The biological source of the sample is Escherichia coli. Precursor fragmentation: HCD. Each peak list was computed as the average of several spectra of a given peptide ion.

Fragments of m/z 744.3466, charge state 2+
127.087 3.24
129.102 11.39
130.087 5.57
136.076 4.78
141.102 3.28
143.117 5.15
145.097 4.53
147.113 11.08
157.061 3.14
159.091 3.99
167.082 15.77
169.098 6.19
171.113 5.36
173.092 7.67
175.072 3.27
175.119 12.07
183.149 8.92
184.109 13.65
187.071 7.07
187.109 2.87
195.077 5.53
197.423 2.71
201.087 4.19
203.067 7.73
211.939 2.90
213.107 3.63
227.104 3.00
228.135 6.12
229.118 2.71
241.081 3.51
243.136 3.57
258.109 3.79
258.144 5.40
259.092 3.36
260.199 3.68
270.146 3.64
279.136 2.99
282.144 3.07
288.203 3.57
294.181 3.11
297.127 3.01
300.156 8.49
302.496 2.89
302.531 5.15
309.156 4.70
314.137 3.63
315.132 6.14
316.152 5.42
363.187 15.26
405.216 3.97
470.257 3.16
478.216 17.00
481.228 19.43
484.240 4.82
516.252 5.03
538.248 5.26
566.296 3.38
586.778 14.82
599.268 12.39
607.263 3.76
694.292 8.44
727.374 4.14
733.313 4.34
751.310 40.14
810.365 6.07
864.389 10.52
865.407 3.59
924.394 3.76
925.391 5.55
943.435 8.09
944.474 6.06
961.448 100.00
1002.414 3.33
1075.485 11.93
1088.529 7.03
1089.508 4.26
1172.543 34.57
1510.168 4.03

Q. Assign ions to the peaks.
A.
- y1-18, 129.102
- y1-17, 130.087
- internal IG-28, 143.117
- y1, 147.113
- internal IG, 171.113
- a2, 175.072
- b2, 203.067
- internal DI, 229.118
- y2-18, 258.144
- internal PNP, 309.156
- b3, 316.152
- y3, 363.187
- y4, 478.216
- y9^2, 481.228
- internal PIGSE, 484.240
- y10^2, 538.248
- internal PNPIGS, 566.296
- y11^2, 586.778
- internal PIGSEN[Deamidated], 599.268
- y5, 607.263
- y6, 694.292
- y7-18, 733.313
- y7, 751.310
- y8, 864.389
- y8 M+1, 865.407
- y9-18, 943.435
- y9, 961.448
- y10, 1075.485
- y11, 1172.543

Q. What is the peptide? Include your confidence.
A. SDIPNPIGSEN[Deamidated]SEK [firm, 99%]

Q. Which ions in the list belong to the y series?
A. y1, y3, y4, y5, y6, y7, y8, y9, y10 and y11.

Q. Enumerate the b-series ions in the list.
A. b2 and b3.

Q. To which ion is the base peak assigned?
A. That peak, m/z 961.448, is y9: the last 9 residues (PIGSENSEK), charge 1+.

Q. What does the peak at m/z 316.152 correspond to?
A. You are looking at b3 at m/z 316.152, which corresponds to the first 3 residues (SDI), charge 1+.